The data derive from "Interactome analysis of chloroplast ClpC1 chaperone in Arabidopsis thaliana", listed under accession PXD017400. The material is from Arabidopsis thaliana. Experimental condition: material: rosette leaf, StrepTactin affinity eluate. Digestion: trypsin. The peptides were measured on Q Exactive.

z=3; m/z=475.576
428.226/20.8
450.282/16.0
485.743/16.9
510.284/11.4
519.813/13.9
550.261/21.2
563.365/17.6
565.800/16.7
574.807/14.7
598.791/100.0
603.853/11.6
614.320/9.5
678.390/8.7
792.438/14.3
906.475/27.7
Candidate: FEELNNDLFRK
Match probability: 99%
Next best: nothing close
Mods: none | Bonds covered: 7 of 10 | Measured neutral mass: 1423.706 Da | Order not fixed by the main ion series: F1-E2, F9-K11
Annotation: 450.282 y(3), 510.284 y(8)++, 563.365 y(4), 565.800 y(9)-H2O++, 574.807 y(9)++, 678.390 y(5), 792.438 y(6), 906.475 y(7)